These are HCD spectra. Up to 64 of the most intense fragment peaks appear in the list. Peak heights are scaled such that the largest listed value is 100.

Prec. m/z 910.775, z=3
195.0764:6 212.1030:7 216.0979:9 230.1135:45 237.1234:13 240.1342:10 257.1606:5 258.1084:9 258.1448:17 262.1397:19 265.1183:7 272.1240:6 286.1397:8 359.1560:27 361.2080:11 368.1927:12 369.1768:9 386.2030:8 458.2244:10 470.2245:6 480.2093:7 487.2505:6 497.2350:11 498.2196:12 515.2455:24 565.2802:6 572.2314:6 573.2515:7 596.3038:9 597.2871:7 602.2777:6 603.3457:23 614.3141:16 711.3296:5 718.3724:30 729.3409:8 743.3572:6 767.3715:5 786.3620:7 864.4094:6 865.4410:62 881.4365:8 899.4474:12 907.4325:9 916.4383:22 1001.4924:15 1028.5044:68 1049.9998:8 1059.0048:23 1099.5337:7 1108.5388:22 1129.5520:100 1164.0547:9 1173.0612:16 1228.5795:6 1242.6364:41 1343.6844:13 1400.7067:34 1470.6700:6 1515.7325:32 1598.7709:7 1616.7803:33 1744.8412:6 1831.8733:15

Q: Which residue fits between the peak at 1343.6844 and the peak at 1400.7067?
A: Spacing 57.0223 -> glycine (G), residue mass 57.0215.

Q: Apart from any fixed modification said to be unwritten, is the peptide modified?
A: No, none to report.

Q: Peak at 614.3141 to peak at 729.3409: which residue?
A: Spacing 115.0268 -> aspartate (D), residue mass 115.0269.

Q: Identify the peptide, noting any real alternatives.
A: GVTQEVDGLSQTDGTLTYFDKVDKN
Confidence: high, 99%
Lower-ranked matches: nothing close

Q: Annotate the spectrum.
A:
212.10  int TQ-H2O
216.10  int SQ
230.11  int TQ
237.12  int TY-CO
240.13  b3-H2O
258.11  int QE
258.14  b3
265.12  int TY
272.12  int VDG
286.14  int DGL
359.16  y3-NH3
368.19  b4-H2O
369.18  b4-NH3
386.20  b4
458.22  y4-NH3
487.25  a5
497.24  b5-H2O
498.22  b5-NH3
515.25  b5
565.28  y9++
596.30  b6-H2O
597.29  b6-NH3
603.35  y5
614.31  b6
711.33  b7-H2O
718.37  y6
729.34  b7
786.36  b8
864.41  y15-NH3++
865.44  y7
881.44  b9-H2O
899.45  b9
907.43  y16-H2O++
916.44  y16++
1001.49  y18++
1028.50  y8
1050.00  y19-H2O++
1059.00  y19++
1099.53  y20-H2O++
1108.54  y20++
1129.55  y9
1164.05  y21-H2O++
1173.06  y21++
1228.58  y22-NH3++
1242.64  y10
1343.68  y11
1400.71  y12
1470.67  b15-H2O
1515.73  y13
1598.77  y14-H2O
1616.78  y14
1744.84  y15
1831.87  y16